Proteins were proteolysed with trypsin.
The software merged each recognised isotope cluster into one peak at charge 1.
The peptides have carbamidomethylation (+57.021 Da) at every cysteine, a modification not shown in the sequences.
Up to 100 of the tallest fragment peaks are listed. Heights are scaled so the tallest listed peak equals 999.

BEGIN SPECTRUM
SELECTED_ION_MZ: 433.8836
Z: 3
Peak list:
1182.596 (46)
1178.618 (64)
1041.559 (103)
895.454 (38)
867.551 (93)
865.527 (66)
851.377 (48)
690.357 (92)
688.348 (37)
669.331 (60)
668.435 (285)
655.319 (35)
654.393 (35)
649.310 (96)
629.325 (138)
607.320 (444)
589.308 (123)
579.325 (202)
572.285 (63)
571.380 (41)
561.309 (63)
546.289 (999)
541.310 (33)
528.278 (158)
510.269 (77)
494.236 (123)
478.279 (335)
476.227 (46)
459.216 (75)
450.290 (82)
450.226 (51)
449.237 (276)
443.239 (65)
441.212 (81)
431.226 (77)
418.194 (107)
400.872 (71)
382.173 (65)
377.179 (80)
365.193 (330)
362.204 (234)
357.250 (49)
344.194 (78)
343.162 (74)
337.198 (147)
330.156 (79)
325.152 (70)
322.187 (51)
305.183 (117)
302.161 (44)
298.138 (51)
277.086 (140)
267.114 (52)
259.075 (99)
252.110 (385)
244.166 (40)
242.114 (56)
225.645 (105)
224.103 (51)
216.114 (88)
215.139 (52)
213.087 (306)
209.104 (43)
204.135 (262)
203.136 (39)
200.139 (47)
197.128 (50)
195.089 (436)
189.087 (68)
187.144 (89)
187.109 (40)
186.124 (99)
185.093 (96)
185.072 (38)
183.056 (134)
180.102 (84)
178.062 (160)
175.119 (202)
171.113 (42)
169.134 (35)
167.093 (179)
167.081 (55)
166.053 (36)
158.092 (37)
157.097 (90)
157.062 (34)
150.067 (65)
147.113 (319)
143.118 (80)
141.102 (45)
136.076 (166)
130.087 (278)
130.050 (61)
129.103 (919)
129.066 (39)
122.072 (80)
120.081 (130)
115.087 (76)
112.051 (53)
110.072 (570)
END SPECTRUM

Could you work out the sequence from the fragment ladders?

The 3+ precursor ion, m/z 433.8836, has neutral mass 1298.629 Da.

y ladder as read from the C-terminus, with water plus a proton (19.018) as the base:
y1 147.113: +128.095 = K
y2 204.135: +57.022 = G
y3 305.183: +101.048 = T
y4 362.204: +57.021 = G
y5 449.237: +87.033 = S
y6 546.289: +97.052 = P
The gap from the last y ion to the whole peptide (MH+) is 753.35, which corresponds to an unassigned stretch

b series, N-terminal end first, starting from the mass of a proton (1.007):
b2 195.089: +194.082 = tentatively G + H, order unknown
b3 252.110: +57.021 = G
b4 365.193: +113.083 = L/I
b5 478.279: +113.086 = L/I
b6 607.320: +129.041 = E

From b 607.320, y 546.289 and the neutral mass: 147.03 = M(+15.99)

Combined: <194.082>GLLEM[Oxidation]PSGTGK. These steps give only the mass of each gap. Read L as L or I.

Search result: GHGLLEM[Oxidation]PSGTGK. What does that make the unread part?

- GH: calculated 194.080, observed 194.082
The whole peptide comes to 1298.629 Da, against 1298.629 measured.

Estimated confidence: confident
Annotation: [(147.11, "y1"), (204.14, "y2"), (305.18, "y3"), (362.20, "y4"), (449.24, "y5"), (546.29, "y6"), (195.09, "b2"), (252.11, "b3"), (365.19, "b4"), (478.28, "b5"), (607.32, "b6"), (129.10, "y1-H2O"), (130.09, "y1-NH3"), (186.12, "y2-H2O"), (187.11, "y2-NH3"), (344.19, "y4-H2O"), (431.23, "y5-H2O"), (216.11, "y5-H2O^2+"), (528.28, "y6-H2O"), (629.33, "y7-CH4SO"), (1041.56, "y11-CH4SO"), (1178.62, "y12-CH4SO"), (589.31, "b6-H2O"), (690.36, "b7-CH4SO"), (167.09, "a2"), (337.20, "a4"), (579.33, "a6"), (143.12, "int(GL-CO)"), (157.10, "int(PS-CO)"), (167.08, "int(PS-H2O)"), (171.11, "int(GL)"), (185.09, "int(PS)"), (224.10, "int(PSG-H2O)"), (242.11, "int(PSG)"), (259.08, "int(EM[Oxidation]-H2O)"), (277.09, "int(EM[Oxidation])"), (343.16, "int(PSGT)"), (110.07, "H immonium")]